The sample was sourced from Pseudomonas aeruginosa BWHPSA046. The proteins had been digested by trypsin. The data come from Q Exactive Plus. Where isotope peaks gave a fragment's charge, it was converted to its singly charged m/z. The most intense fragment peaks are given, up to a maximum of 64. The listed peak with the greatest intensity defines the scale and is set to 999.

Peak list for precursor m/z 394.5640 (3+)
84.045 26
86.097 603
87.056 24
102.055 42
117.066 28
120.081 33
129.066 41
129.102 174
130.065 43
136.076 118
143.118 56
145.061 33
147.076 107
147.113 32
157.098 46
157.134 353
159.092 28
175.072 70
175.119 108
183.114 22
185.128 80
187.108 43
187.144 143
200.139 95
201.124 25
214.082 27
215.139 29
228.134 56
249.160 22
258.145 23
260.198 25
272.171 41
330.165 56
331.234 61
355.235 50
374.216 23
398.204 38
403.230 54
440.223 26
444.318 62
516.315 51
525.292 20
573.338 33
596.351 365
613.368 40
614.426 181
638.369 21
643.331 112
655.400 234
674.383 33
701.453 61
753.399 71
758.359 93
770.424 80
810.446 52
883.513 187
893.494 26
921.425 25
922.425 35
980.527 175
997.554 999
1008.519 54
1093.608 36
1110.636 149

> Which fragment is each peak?
m/z 175.12: y1
m/z 272.17: y2
m/z 655.40: y5
m/z 770.42: y6
m/z 883.51: y7
m/z 997.55: y8
m/z 1110.64: y9
m/z 185.13: b2
m/z 525.29: y4-NH3
m/z 638.37: y5-NH3
m/z 753.40: y6-NH3
m/z 980.53: y8-NH3
m/z 1093.61: y9-NH3
m/z 157.13: a2
m/z 200.14: LN-CO internal
m/z 228.13: LN internal
m/z 86.10: imm. L/I
m/z 87.06: imm. N

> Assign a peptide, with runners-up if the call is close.
ALNLDLNRPR
Posterior probability: 99%

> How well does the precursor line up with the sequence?
The calculated m/z comes out at 394.5632, for an error of +2.1 ppm.